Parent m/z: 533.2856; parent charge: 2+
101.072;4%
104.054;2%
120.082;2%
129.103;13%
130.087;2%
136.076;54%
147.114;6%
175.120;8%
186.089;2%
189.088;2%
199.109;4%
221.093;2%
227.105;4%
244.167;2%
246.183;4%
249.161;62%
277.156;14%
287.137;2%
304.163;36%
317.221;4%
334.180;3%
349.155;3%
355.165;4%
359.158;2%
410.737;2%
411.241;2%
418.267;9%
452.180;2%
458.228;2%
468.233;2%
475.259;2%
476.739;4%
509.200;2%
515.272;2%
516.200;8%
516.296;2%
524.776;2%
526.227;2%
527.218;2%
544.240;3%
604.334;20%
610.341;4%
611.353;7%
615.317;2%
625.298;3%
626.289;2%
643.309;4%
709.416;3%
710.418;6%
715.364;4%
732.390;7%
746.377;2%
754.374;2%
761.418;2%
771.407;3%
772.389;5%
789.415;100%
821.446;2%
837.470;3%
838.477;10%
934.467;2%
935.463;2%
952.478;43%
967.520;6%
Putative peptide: IYGQGETAVK (confidence 99%)
Mods: none; Molecular formula: C47H76N12O16; Monoisotopic mass: 1064.5502 Da; Mass error: +6.0 ppm; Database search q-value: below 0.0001; Protein: ABC transporter (DEACI_1085, A0A8S0WEX2); Position in protein: 12-21; Organism: Acididesulfobacillus acetoxydans; Neutral mass: 1064.557 Da
Fragment assignments:
  101.072 immonium Q
  129.103 y1-18
  130.087 y1-17
  136.076 immonium Y
  147.114 y1
  186.089 internal-GQ
  221.093 internal-YG
  246.183 y2
  249.161 a2
  277.156 b2
  317.221 y3
  334.180 b3
  349.155 internal-YGQ
  359.158 internal-GETA
  418.267 y4
  468.233 y9-17^2
  476.739 y9^2
  524.776 p-17^2
  604.334 y6
  715.364 y7-17
  732.390 y7
  771.407 y8-18
  772.389 y8-17
  789.415 y8
  934.467 y9-18
  935.463 y9-18 iso1
  952.478 y9

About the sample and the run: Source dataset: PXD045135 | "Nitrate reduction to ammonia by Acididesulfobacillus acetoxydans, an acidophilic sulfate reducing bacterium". Organism: Acididesulfobacillus acetoxydans. Conditions of this sample: strain: DSM 29876; material: cells; medium: anoxic basal medium with glycerol and yeast extract; time: mid-exponential phase; treatment: nitrate as electron acceptor (20 mM nitrate). The proteins underwent trypsin digestion. Mass spectrometer: Orbitrap Exploris 480. Fragmentation method: HCD.